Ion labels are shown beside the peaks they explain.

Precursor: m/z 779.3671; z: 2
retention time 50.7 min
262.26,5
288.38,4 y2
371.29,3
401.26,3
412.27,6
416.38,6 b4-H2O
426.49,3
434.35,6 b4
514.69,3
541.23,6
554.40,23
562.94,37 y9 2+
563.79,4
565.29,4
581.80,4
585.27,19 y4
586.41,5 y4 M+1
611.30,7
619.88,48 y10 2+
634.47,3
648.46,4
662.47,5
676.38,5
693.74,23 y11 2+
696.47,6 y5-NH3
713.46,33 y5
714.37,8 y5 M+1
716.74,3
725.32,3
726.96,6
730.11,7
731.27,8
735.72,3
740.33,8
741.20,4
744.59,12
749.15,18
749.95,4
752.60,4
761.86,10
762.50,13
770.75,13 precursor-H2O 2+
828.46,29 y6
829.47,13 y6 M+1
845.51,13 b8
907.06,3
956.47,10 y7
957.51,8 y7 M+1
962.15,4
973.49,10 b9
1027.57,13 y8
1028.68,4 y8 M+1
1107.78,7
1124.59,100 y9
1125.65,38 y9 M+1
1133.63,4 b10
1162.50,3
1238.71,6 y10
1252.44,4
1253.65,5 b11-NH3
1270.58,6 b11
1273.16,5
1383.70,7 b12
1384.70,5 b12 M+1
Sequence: ATFNPAQDQC(cam)HIR 99%
Modified residues: carbamidomethylation on C10 | Formula: C65H100N22O21S | Precursor mass error: +2.7 ppm | Matched intensity: 69% | Neutral mass: 1556.720 Da

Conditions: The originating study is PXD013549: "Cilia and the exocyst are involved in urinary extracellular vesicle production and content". This one is from Canis lupus familiaris. The digestion used trypsin. The instrument in this experiment was LTQ Orbitrap Elite. Fragment m/z values are accurate only to about 0.5.